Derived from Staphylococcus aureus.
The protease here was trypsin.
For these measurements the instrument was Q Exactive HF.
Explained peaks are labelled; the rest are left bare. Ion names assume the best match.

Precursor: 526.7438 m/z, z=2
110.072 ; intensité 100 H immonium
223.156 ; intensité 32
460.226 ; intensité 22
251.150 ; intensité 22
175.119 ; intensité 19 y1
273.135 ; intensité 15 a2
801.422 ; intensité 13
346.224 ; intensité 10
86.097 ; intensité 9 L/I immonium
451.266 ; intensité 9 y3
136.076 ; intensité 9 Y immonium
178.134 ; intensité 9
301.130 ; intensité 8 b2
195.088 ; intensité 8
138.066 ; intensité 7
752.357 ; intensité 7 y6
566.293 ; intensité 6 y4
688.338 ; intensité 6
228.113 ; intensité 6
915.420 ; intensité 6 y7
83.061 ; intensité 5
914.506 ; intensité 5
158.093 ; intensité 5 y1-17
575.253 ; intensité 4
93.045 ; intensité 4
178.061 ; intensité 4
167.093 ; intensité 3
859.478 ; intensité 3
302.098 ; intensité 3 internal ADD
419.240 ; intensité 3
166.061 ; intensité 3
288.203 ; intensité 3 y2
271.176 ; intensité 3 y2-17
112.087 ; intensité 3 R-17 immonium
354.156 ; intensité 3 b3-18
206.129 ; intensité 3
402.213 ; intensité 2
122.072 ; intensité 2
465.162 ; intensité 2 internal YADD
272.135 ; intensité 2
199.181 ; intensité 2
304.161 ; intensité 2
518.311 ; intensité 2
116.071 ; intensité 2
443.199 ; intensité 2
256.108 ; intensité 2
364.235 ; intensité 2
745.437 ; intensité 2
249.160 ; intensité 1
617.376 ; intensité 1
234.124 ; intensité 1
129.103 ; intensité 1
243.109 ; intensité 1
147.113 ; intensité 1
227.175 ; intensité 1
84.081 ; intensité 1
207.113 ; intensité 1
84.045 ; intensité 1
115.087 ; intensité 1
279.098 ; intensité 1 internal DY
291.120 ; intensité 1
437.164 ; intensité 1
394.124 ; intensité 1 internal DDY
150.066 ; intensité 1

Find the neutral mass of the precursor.
1051.473 Da; that is (m/z − 1.00728) times 2.

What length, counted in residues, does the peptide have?
Number of residues: 8.

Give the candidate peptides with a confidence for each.
HYADDYLR (0.99)
Further peaks fit a co-eluting peptide: GHNQVVPFR [z=2] - b2 195.088, y3 419.240, y4 518.311, y5 617.376, y6 745.437, y7 859.478